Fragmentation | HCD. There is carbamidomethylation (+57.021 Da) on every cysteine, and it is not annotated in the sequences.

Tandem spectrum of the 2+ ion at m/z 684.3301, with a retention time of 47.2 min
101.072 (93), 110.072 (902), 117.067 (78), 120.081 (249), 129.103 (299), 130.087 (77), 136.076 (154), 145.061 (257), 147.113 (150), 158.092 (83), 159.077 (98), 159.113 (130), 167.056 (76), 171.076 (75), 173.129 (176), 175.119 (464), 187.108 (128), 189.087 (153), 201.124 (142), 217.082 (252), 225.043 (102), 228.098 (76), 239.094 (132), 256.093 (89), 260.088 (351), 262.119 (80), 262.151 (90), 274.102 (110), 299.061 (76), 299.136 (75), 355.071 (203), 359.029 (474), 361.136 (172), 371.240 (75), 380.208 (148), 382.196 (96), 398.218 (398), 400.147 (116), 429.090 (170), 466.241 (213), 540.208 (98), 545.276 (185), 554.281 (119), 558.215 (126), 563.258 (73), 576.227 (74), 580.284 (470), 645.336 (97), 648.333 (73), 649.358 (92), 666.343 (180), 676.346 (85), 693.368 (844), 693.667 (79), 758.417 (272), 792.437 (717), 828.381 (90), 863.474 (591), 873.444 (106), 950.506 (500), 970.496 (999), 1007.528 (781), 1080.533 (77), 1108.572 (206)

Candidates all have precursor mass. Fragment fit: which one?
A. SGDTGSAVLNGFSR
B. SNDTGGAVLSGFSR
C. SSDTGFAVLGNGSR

Best fit: A

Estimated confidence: secure, 99%
Peak labels: 693.368 (y6), 1007.528 (y10), 792.437 (y7), 863.474 (y8), 950.506 (y9), 580.284 (y5), 175.119 (y1), 260.088 (b3), 145.061 (b2), 217.082 (int(DT)), 120.081 (imm F), 466.241 (y4), 1108.572 (y11), 361.136 (b4), 189.087 (int(DT-CO)), 558.215 (b7-H2O), 400.147 (b5-H2O), 274.102 (int(GDT)), 159.077 (int(TG)), 262.151 (y2), 256.093 (int(GDT-H2O)), 676.346 (y6-NH3), 158.092 (y1-NH3), 117.067 (a2), 576.227 (b7), 563.258 (y5-NH3)